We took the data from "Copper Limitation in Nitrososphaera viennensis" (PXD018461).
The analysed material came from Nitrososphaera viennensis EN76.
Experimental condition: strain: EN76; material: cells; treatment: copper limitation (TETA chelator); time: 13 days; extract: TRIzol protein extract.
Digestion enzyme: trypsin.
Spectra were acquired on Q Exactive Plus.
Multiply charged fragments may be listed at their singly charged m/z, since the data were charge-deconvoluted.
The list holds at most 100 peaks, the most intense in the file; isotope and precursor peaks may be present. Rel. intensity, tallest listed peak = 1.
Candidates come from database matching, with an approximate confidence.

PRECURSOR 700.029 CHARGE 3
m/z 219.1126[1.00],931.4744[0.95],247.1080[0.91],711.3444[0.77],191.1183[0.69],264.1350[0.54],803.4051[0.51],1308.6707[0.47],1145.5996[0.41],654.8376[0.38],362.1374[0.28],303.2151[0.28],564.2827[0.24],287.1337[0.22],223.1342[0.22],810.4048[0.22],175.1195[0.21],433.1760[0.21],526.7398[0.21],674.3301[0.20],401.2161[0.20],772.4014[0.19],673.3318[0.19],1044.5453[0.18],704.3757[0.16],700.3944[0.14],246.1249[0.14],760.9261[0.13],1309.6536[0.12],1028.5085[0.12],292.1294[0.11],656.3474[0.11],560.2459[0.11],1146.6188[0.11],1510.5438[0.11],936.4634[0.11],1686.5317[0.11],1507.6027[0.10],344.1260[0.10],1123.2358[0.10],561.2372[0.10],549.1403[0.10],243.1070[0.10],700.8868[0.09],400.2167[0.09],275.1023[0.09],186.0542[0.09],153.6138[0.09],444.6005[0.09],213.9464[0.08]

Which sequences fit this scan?
QYSAQLVYTLGAFHTDRK
Confidence in the match: 0.99

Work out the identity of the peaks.
191.1183	AF-CO internal
219.1126	AF internal
264.1350	a2
275.1023	b2-NH3
287.1337	SAQ internal
292.1294	b2
303.2151	y2
362.1374	b3-NH3
400.2167	SAQL internal
401.2161	y3-NH3
433.1760	b4-NH3
560.2459	b5-H2O
561.2372	b5-NH3
654.8376	y11^2
656.3474	y5
673.3318	b6-H2O
704.3757	y12^2
760.9261	y13^2
772.4014	b7-H2O
803.4051	y6
931.4744	y8
936.4634	b8-NH3
1044.5453	y9
1145.5996	y10
1308.6707	y11

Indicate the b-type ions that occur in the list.
b2.

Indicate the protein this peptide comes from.
PAC2 family protein (NVIE_008400, A0A060HHL6), residues 107 to 124.